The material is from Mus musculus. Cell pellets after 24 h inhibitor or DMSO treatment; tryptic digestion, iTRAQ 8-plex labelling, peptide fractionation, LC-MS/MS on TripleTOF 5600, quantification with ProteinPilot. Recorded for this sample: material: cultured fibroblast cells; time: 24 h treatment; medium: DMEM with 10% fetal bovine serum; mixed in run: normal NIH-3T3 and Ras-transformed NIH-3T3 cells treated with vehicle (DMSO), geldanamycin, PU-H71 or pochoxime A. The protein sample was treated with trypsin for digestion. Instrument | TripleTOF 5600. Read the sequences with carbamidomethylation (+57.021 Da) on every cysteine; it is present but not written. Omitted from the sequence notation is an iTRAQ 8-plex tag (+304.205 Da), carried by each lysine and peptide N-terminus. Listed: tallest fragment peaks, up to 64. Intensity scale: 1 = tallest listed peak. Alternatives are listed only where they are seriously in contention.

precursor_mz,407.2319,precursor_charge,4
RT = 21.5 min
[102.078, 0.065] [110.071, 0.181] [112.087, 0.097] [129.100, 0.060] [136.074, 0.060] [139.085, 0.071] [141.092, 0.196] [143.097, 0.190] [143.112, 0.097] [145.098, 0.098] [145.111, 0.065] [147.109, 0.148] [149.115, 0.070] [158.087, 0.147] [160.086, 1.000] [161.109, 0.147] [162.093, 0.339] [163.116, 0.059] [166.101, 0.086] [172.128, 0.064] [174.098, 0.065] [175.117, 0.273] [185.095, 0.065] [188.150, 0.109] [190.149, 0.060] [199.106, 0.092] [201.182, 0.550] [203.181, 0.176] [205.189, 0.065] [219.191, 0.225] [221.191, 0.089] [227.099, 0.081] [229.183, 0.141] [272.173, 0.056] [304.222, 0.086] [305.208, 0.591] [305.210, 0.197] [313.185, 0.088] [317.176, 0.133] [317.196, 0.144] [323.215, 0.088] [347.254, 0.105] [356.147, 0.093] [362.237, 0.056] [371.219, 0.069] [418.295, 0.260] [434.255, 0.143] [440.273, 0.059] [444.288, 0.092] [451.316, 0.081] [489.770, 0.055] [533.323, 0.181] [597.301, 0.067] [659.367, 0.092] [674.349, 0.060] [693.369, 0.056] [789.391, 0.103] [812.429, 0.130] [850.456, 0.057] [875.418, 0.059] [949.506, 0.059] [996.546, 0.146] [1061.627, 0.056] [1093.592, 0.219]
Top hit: LDPEEMKR
ID confidence: 90%
Mods: only the fixed ones; Molecular formula: C56[13C]14H120N18[15N]2O21S; Mass error: -5.1 ppm; Share of listed intensity explained: 18%; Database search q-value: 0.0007; From protein: Mitochondrial import receptor subunit TOM5 homolog (Tomm5, B1AXP6); Protein's organism: Mus musculus; Observed mass: 1624.898 Da
Peaks accounted for: 175.12 is y1, 418.30 is b1, 1093.59 is y6, 305.21 is tag ion, 533.32 is b2, 996.55 is y5, 434.26 is y4++, 112.09 is imm. R-NH3, 489.77 is y5-H2O++